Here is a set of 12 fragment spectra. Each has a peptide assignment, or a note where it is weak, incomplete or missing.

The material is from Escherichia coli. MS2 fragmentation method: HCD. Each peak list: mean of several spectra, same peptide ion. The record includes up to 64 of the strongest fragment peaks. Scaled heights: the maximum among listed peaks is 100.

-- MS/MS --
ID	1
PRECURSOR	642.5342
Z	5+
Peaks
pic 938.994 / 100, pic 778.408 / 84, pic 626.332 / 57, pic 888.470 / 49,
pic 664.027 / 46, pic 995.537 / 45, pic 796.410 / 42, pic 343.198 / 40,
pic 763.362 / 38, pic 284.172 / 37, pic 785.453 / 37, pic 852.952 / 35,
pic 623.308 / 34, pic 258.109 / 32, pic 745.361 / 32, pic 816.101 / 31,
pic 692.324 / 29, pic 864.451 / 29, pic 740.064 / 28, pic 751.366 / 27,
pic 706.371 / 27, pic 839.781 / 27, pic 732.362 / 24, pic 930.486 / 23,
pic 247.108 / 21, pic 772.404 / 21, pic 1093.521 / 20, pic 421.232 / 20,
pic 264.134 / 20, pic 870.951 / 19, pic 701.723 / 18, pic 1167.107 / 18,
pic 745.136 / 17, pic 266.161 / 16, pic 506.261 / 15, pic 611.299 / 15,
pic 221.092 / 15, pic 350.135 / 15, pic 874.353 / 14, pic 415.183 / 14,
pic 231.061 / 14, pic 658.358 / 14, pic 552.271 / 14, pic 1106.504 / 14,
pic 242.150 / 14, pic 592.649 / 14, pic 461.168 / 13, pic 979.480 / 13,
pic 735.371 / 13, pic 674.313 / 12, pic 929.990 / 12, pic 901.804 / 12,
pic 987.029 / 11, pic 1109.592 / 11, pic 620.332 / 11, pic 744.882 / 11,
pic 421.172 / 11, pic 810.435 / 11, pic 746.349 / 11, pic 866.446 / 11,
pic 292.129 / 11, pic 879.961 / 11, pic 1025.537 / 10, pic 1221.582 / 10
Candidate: TLQYGEALDDLLTAIKNKQNDLQAMHHK
Confidence: very strong
Alternative assignments: none in contention
Protein: Dihydroorotate dehydrogenase (quinone) (pyrD, P0A7E1)
Organism: Escherichia coli
Matched peaks: 284.172 = y2 | 421.232 = y3 | 552.271 = y4 | 623.308 = y5 | 751.366 = y6 | 864.451 = y7 | 979.480 = y8 | 1093.521 = y9 | 1221.582 = y10 | 611.299 = y10^2 | 732.362 = y12^2 | 796.410 = y13^2 | 852.952 = y14^2 | 888.470 = y15^2 | 592.649 = y15^3 | 938.994 = y16^2 | 626.332 = y16^3 | 995.537 = y17^2 | 664.027 = y17^3 | 701.723 = y18^3 | 1109.592 = y19^2 | 740.064 = y19^3 | 1167.107 = y20^2 | 778.408 = y20^3 | 816.101 = y21^3 | 839.781 = y22^3 | 901.804 = y24^3 | 343.198 = b3 | 506.261 = b4 | 692.324 = b6 | 763.362 = b7 | 1106.504 = b10 | 930.486 = b17^2 | 266.161 = y2-H2O | 879.961 = y15-NH3^2 | 929.990 = y16-H2O^2 | 987.029 = y17-NH3^2 | 674.313 = b6-H2O | 735.371 = a7 | 221.092 = int(YG) | 231.061 = int(DD) | 242.150 = int(LQ) | 258.109 = int(GEA) | 264.134 = int(QY-CO) | 292.129 = int(QY) | 350.135 = int(YGE) | 415.183 = int(ALDD) | 421.172 = int(YGEA)

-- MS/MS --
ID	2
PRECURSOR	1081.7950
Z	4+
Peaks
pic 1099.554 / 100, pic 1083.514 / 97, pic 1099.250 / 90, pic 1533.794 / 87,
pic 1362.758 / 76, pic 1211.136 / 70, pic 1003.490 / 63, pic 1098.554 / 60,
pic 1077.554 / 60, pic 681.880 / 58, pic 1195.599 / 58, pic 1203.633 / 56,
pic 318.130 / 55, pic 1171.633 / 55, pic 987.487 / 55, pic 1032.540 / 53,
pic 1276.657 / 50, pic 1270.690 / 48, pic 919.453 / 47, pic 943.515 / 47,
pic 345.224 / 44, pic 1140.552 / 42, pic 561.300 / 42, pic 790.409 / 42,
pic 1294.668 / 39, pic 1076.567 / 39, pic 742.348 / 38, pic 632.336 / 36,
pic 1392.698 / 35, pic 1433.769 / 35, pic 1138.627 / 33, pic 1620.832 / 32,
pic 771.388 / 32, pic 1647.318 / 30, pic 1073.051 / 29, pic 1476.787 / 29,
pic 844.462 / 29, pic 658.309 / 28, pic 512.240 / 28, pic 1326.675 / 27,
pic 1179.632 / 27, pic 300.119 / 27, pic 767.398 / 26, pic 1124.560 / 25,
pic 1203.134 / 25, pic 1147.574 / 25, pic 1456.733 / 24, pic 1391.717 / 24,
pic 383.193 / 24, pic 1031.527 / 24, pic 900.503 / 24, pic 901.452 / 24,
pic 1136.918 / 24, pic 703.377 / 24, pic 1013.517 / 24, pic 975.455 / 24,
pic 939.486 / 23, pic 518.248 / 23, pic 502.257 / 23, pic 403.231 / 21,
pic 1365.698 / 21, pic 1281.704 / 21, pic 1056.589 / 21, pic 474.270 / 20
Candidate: TTDVTGTIELPEGVEMVMPGDNIKMVVTLIHPIAM[Oxidation]DDGLR
Confidence: moderate
Alternative assignments: TTDVTGTIELPEGVEMVMPGDNIKM[Oxidation]VVTLIHPIAMDDGLR [very weak]
Matched peaks under the best match: 345.224 = y3 | 1003.490 = y9 | 502.257 = y9^2 | 1140.552 = y10 | 1211.136 = y22^2 | 1276.657 = y23^2 | 1391.717 = y25^2 | 1647.318 = y30^2 | 1098.554 = y30^3 | 318.130 = b3 | 518.248 = b5 | 1031.527 = b10 | 939.486 = y9-CH4SO | 300.119 = b3-H2O | 658.309 = b7-H2O | 771.388 = b8-H2O | 1013.517 = b10-H2O | 1077.554 = parent-NH3^4 | 383.193 = int(PEGV) | 512.240 = int(PEGVE)

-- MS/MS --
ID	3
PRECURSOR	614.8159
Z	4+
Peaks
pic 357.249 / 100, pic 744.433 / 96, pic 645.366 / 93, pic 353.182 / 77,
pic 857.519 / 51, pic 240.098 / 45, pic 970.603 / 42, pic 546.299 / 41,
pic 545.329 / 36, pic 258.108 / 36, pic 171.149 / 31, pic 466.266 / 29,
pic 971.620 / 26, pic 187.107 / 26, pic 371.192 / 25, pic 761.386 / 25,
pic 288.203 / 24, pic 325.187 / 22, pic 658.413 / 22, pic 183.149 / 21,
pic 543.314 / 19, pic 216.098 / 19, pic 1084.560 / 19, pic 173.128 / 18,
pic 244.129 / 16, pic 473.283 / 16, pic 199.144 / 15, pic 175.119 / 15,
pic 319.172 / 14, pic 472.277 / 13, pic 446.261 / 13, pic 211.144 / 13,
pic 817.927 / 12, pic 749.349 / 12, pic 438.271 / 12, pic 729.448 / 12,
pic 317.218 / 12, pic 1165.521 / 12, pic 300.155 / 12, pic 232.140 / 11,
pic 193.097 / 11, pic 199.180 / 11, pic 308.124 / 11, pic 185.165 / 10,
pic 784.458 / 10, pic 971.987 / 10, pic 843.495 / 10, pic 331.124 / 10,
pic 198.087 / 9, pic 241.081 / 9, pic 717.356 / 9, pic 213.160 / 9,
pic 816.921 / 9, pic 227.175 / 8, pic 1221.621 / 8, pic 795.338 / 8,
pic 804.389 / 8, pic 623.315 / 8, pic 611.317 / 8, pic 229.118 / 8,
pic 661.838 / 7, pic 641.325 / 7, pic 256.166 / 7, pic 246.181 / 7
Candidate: SVGASLSGYIAQTHGDQGLAADPIK
Confidence: strong
Alternative assignments: none in contention
Protein: Glutamate synthase [NADPH] large chain (gltB, P09831)
Organism: Escherichia coli
Matched peaks: 357.249 = y3 | 472.277 = y4 | 543.314 = y5 | 784.458 = y8 | 1084.560 = y11 | 1221.621 = y12 | 611.317 = y12^2 | 661.838 = y13^2 | 761.386 = y15^2 | 817.927 = y16^2 | 187.107 = b2 | 244.129 = b3 | 717.356 = y14-NH3^2 | 641.325 = b8-H2O | 804.389 = b9-H2O | 198.087 = int(GAS-H2O) | 216.098 = int(GAS) | 256.166 = int(LAA) | 258.108 = int(AAD) | 308.124 = int(SGY) | 371.192 = int(LAAD)

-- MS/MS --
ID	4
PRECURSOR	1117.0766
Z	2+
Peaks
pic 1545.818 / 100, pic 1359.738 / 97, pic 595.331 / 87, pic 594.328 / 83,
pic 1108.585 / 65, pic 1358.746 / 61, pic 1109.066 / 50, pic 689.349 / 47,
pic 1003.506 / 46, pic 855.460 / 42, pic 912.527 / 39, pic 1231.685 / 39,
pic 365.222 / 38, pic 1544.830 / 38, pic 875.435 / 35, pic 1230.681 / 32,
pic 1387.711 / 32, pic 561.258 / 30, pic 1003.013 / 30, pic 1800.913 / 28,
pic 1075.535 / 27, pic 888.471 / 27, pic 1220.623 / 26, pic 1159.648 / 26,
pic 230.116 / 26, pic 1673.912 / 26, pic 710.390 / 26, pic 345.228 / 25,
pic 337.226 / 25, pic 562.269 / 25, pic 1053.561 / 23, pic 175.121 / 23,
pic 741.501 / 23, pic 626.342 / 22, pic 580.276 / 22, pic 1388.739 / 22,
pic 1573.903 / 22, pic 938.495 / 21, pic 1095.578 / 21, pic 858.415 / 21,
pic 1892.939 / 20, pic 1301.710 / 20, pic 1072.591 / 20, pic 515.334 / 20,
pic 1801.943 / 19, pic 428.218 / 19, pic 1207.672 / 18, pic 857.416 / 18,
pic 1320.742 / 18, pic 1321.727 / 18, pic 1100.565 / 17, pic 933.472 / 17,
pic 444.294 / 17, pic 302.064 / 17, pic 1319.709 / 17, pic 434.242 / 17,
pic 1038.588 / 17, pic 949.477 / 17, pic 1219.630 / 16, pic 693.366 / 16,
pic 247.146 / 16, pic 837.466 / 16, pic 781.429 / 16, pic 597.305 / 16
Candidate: TKESDKWGAASSEDLLAVIGR
Confidence: very strong
Alternative assignments: none in contention
Protein: 7-carboxy-7-deazaguanine synthase (queE, P64554)
Organism: Escherichia coli
Matched peaks: 175.121 = y1 | 345.228 = y3 | 444.294 = y4 | 515.334 = y5 | 741.501 = y7 | 1072.591 = y10 | 1159.648 = y11 | 1230.681 = y12 | 1301.710 = y13 | 1358.746 = y14 | 1544.830 = y15 | 561.258 = b5 | 689.349 = b6 | 875.435 = b7 | 1003.506 = b9 | 428.218 = b4-H2O | 857.416 = b7-H2O | 858.415 = b7-NH3 | 1108.585 = parent-NH3^2 | 230.116 = int(AAS) | 1231.685 = y12 iso1 | 1359.738 = y14 iso1

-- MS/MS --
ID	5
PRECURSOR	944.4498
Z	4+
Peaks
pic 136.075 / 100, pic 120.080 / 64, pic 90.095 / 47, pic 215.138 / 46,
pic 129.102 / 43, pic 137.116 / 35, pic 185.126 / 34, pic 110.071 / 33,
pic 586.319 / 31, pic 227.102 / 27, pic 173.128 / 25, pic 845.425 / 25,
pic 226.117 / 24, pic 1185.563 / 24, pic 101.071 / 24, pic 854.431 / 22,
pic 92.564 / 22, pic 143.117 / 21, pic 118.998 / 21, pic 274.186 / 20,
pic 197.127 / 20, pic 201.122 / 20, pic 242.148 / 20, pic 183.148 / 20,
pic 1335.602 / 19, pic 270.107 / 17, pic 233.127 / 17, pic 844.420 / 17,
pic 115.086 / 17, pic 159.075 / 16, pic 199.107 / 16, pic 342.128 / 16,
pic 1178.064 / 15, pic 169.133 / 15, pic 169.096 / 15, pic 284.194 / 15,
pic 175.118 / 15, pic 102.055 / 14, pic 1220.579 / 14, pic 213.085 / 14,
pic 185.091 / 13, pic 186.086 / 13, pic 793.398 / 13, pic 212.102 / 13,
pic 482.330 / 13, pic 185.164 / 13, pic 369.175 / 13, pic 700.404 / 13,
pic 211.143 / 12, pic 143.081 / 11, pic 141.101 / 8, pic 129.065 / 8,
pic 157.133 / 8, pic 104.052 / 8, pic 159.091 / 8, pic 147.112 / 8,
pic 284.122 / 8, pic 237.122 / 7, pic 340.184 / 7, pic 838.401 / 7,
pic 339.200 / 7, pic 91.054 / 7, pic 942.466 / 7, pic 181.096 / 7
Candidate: TGVGYPQLSAVIEC[Carbamidomethyl]ADAAHGLGGMIVSDGGCTTPGDVAK
Confidence: weak
Alternative assignments: none in contention
Matched peaks: 147.112 = y1 | 586.319 = y6 | 159.075 = b2 | 129.102 = y1-H2O | 201.122 = y2-NH3 | 101.071 = Imm-Q | 102.055 = Imm-E | 104.052 = Imm-M | 110.071 = Imm-H | 136.075 = Imm-Y

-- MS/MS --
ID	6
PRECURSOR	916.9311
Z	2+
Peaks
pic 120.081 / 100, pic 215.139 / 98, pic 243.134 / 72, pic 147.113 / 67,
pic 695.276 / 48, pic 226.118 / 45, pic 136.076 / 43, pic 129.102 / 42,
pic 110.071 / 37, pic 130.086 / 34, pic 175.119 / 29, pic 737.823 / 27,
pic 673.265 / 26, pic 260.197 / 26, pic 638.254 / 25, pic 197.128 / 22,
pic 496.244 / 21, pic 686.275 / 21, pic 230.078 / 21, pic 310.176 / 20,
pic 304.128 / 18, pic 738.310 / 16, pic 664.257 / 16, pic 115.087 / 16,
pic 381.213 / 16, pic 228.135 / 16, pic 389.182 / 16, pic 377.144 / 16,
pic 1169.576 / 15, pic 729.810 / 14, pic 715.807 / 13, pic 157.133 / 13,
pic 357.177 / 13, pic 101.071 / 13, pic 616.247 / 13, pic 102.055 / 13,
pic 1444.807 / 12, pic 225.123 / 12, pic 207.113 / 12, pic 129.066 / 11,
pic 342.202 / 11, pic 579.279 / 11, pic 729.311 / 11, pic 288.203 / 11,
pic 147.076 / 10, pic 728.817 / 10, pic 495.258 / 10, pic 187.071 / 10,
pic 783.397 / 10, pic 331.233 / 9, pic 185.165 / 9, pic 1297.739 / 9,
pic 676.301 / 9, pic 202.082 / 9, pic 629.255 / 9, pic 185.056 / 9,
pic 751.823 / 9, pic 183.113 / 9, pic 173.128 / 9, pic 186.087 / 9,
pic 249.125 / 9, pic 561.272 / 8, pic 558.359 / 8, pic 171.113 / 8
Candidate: SSFNN[Deamidated]IN[Deamidated]ASISSIN[Deamidated]AYK
Confidence: weak
Alternative assignments: SSFN[Deamidated]NIN[Deamidated]ASISSIN[Deamidated]AYK [weak]
Protein: Outer membrane protein TolC (tolC, P02930)
Organism: Escherichia coli
Matched peaks under the best match: 147.113 = y1 | 310.176 = y2 | 381.213 = y3 | 496.244 = y4 | 783.397 = y7 | 1169.576 = y11 | 129.102 = y1-H2O | 130.086 = y1-NH3 | 304.128 = b3-H2O | 147.076 = a2 | 377.144 = int(FNN[Deamidated]) | 120.081 = Imm-F | 136.076 = Imm-Y

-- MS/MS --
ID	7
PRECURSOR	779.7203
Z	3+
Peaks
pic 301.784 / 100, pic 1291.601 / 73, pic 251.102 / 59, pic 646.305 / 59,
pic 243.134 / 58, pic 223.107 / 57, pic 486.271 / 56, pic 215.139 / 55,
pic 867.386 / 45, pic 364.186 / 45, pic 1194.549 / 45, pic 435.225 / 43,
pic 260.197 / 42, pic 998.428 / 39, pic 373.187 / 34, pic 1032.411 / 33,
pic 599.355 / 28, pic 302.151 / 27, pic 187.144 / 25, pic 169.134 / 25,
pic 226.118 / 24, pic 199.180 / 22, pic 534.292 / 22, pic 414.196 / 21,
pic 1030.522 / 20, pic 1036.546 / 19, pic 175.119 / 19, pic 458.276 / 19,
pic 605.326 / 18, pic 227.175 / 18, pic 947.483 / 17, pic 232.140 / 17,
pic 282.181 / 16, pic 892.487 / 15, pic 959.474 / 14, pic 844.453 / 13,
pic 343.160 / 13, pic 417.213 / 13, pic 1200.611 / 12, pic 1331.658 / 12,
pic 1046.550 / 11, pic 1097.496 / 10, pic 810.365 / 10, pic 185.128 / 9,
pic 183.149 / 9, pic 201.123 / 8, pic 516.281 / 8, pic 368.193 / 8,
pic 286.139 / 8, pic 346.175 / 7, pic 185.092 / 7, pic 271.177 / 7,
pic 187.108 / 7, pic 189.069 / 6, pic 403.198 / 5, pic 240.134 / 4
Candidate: SYLAVAGGIDVPPVMGSC[Carbamidomethyl]STDLK
Confidence: very strong
Alternative assignments: none in contention
Protein: 5-oxoprolinase subunit C (pxpC, P75745)
Organism: Escherichia coli
Matched peaks: 260.197 = y2 | 810.365 = y7 | 867.386 = y8 | 998.428 = y9 | 1097.496 = y10 | 1194.549 = y11 | 1291.601 = y12 | 646.305 = y12^2 | 251.102 = b2 | 364.186 = b3 | 435.225 = b4 | 534.292 = b5 | 605.326 = b6 | 947.483 = b10 | 1046.550 = b11 | 346.175 = b3-H2O | 417.213 = b4-H2O | 516.281 = b5-H2O | 223.107 = a2 | 185.128 = int(LA) | 189.069 = int(MG) | 286.139 = int(GID) | 343.160 = int(GGID)

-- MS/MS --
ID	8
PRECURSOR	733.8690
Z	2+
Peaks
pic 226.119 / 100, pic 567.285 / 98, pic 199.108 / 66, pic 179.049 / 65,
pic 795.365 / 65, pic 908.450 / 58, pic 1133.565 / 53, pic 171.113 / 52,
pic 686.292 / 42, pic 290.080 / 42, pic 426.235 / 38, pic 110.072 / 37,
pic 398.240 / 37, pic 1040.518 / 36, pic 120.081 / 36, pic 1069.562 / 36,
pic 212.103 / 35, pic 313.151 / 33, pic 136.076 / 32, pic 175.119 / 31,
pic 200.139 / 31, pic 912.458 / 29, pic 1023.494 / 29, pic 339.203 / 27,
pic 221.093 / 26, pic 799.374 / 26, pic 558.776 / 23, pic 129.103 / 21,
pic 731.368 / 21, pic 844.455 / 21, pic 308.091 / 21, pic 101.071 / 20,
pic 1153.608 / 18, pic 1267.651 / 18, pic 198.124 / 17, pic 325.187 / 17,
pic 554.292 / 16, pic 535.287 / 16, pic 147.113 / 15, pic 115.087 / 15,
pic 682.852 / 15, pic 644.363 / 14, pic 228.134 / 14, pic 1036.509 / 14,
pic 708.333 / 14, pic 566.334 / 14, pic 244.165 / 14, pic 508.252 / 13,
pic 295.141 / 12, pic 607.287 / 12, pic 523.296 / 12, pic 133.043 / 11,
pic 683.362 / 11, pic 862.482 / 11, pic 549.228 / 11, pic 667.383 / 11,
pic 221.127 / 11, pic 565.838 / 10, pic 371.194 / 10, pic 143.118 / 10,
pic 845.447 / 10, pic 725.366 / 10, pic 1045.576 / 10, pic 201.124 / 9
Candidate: TPN[Deamidated]IQIIHAGLEC[Carbamidomethyl]
Confidence: very strong
Alternative assignments: none in contention
Protein: Cytosol non-specific dipeptidase (pepD, P15288)
Organism: Escherichia coli
Matched peaks: 179.049 = y1 | 308.091 = y2 | 549.228 = y5 | 686.292 = y6 | 799.374 = y7 | 912.458 = y8 | 1040.518 = y9 | 1153.608 = y10 | 199.108 = b2 | 290.080 = y2-H2O | 1023.494 = y9-NH3 | 171.113 = a2 | 725.366 = parent-NH3^2 | 371.194 = int(AGLE) | 101.071 = Imm-Q | 110.072 = Imm-H | 133.043 = Imm-C(cam)
Probably co-isolated: YGIPQISTGDM[Oxidation]LR (2+, m/z 733.87): 175.119 = y1 | 221.093 = b2 | 607.287 = y5 | 708.333 = y6 | 795.365 = y7 | 908.450 = y8 | 1036.509 = y9 | 1133.565 = y10

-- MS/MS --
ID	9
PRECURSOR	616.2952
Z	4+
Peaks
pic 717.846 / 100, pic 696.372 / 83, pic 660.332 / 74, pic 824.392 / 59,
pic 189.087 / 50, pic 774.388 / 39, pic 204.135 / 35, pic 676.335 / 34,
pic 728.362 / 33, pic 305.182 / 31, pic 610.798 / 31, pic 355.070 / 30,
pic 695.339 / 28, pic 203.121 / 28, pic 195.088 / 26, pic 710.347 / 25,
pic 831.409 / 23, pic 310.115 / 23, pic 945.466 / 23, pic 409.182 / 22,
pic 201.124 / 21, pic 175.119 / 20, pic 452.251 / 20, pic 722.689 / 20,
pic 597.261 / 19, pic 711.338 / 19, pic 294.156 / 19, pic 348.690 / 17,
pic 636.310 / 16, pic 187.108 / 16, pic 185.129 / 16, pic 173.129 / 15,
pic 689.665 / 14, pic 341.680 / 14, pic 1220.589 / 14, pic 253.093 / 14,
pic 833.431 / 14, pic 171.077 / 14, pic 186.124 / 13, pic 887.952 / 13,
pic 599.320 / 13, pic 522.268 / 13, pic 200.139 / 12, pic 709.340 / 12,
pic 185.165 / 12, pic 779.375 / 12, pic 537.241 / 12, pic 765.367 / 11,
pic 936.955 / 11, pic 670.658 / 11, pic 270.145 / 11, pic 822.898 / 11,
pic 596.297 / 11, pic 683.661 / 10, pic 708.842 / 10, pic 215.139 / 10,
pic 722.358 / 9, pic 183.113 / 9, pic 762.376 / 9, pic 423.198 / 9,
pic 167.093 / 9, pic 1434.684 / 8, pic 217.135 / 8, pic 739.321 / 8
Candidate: STVGHDLNLDVCSKC[Carbamidomethyl]HPFFTGK
Confidence: strong
Alternative assignments: none in contention
Protein: Large ribosomal subunit protein bL31 (rpmE, P0A7M9)
Organism: Escherichia coli
Matched peaks: 204.135 = y2 | 305.182 = y3 | 452.251 = y4 | 599.320 = y5 | 696.372 = y6 | 348.690 = y6^2 | 833.431 = y7 | 189.087 = b2 | 597.261 = b6 | 710.347 = b7 | 824.392 = b8 | 186.124 = y2-H2O | 187.108 = y2-NH3 | 171.077 = b2-H2O | 270.145 = b3-H2O | 294.156 = int(VGH) | 310.115 = int(GHD) | 409.182 = int(VGHD) | 423.198 = int(GHDL) | 711.338 = b7 iso1

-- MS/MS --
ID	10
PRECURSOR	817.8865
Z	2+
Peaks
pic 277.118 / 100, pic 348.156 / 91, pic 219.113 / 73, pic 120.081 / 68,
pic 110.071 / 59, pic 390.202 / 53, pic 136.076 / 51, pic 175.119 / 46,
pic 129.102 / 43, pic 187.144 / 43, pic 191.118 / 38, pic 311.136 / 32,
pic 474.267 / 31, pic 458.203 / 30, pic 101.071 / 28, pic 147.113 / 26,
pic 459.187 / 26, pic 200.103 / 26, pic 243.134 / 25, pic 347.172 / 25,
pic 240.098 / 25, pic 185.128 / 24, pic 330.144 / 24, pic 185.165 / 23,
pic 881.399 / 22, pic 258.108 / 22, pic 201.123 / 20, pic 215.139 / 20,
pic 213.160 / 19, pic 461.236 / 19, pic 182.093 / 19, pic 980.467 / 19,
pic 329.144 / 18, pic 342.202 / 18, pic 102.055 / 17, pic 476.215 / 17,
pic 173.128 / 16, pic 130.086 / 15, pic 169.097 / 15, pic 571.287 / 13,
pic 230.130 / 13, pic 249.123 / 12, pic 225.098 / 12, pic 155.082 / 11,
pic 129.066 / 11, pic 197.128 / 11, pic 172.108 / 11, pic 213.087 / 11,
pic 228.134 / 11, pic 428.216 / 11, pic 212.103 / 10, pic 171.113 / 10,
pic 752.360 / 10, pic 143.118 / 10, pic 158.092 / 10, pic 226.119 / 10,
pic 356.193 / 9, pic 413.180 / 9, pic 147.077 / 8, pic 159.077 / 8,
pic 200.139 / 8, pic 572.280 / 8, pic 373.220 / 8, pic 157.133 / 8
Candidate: TIN[Deamidated]TSHVEYDTPTR
Confidence: very strong
Alternative assignments: none in contention
Matched peaks: 175.119 = y1 | 373.220 = y3 | 474.267 = y4 | 752.360 = y6 | 881.399 = y7 | 980.467 = y8 | 215.139 = b2 | 158.092 = y1-NH3 | 356.193 = y3-NH3 | 571.287 = y5-H2O | 197.128 = b2-H2O | 187.144 = a2 | 102.055 = Imm-E | 110.071 = Imm-H | 136.076 = Imm-Y

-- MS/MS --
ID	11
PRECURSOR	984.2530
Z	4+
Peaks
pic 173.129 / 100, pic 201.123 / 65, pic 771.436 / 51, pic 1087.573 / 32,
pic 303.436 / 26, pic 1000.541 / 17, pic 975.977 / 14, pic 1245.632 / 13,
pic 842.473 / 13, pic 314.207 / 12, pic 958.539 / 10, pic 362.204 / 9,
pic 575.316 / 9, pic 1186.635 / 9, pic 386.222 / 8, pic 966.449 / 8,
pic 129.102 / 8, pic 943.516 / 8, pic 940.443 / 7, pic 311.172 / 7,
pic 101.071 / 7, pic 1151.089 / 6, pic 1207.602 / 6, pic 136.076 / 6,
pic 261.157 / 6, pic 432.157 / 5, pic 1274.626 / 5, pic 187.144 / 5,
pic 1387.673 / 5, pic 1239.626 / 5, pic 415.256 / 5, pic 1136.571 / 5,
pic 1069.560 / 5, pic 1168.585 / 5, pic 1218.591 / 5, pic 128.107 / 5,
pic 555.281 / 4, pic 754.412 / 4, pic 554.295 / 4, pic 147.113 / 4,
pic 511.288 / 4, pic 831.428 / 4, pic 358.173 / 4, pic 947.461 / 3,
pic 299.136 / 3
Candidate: TVLTNSGVLYITDDGKHIIQGPM[Oxidation]YDVSGTAPVNVTNK
Confidence: strong
Alternative assignments: none in contention
Protein: Thiol:disulfide interchange protein DsbC (dsbC, P0AEG6)
Organism: Escherichia coli
Matched peaks: 147.113 = y1 | 261.157 = y2 | 362.204 = y3 | 575.316 = y5 | 771.436 = y7 | 386.222 = y7^2 | 842.473 = y8 | 943.516 = y9 | 1000.541 = y10 | 1087.573 = y11 | 1186.635 = y12 | 947.461 = y18^2 | 1207.602 = y34^3 | 201.123 = b2 | 314.207 = b3 | 415.256 = b4 | 129.102 = y1-H2O | 1069.560 = y11-H2O | 511.288 = b5-H2O | 754.412 = b8-H2O | 173.129 = a2 | 311.172 = int(PVN) | 358.173 = int(NSGV) | 101.071 = Imm-Q | 136.076 = Imm-Y

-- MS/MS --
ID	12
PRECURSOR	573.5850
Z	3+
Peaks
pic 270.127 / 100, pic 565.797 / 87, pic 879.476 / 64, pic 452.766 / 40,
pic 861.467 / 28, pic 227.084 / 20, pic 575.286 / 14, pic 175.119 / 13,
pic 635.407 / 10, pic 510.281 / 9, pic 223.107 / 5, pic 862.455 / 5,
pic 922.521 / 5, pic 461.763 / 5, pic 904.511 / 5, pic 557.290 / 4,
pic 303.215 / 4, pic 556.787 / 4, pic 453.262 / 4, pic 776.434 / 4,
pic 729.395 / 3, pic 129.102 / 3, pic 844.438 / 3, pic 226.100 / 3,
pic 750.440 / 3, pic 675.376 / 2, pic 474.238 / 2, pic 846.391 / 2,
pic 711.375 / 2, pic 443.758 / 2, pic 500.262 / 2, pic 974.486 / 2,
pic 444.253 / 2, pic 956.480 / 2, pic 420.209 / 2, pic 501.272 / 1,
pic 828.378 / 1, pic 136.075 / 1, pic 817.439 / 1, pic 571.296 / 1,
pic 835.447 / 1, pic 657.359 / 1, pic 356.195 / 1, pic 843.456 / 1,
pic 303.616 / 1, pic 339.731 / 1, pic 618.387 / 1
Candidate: SYDDKYDFNASTHR
Confidence: strong
Alternative assignments: none in contention
Matched peaks: 175.119 = y1 | 500.262 = y4 | 571.296 = y5 | 474.238 = y8^2 | 223.107 = a2 | 136.075 = Imm-Y